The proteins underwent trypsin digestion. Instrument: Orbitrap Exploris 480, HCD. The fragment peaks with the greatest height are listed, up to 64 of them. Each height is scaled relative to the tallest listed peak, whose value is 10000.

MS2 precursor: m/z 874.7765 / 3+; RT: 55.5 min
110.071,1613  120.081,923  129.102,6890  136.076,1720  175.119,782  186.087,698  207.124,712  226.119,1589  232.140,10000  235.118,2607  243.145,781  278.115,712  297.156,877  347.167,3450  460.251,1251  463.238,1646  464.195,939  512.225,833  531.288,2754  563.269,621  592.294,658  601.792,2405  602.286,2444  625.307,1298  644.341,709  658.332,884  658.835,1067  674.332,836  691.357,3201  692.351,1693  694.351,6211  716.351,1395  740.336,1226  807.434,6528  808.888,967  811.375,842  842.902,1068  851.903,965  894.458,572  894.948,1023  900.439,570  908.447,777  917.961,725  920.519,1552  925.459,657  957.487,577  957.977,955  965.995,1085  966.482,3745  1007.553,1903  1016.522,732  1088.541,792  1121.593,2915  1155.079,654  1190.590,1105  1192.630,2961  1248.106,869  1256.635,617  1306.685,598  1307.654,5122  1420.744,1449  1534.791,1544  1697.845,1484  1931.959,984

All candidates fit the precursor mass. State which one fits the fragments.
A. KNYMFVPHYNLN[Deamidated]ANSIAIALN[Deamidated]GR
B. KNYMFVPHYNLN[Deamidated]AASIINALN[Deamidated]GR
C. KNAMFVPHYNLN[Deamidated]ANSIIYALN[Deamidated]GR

Select C (KNAMFVPHYNLN[Deamidated]ANSIIYALN[Deamidated]GR).

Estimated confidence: secure
Peak labels:
| m/z | ion |
|---|---|
| 232.140 | y2 |
| 807.434 | y7 |
| 694.351 | y6 |
| 1307.654 | y12 |
| 966.482 | y17^2 |
| 347.167 | y3 |
| 691.357 | b6 |
| 1192.630 | y11 |
| 1121.593 | y10 |
| 531.288 | y5 |
| 235.118 | int(PH) |
| 601.792 | b10^2 |
| 1007.553 | y9 |
| 136.076 | immonium Y |
| 463.238 | b8^2 |
| 110.071 | immonium H |
| 226.119 | b2-NH3 |
| 920.519 | y8 |
| 1534.791 | y14 |
| 1697.845 | y15 |
| 1420.744 | y13 |
| 625.307 | int(PHYNL) |
| 460.251 | y4 |
| 740.336 | int(PHYNLN[Deamidated]) |
| 1190.590 | y21^2 |
| 842.902 | b15-H2O^2 |
| 658.835 | b11^2 isotope |
| 1931.959 | y17 |
| 851.903 | b15^2 |
| 957.977 | y17-NH3^2 |
| 464.195 | int(NAMF) |
| 120.081 | immonium F |
| 658.332 | b11^2 |
| 297.156 | b3-NH3 |
| 674.332 | b6-NH3 |
| 512.225 | int(PHYN) |
| 1088.541 | b9 |
| 175.119 | y1 |
| 243.145 | b2 |
| 908.447 | b16^2 |
| 917.961 | y16^2 |
| 207.124 | int(PH-CO) |
| 278.115 | int(YN) |
| 186.087 | int(NA) |
| 592.294 | b5 |
| 1155.079 | y20^2 |
| 957.487 | y17-H2O^2 |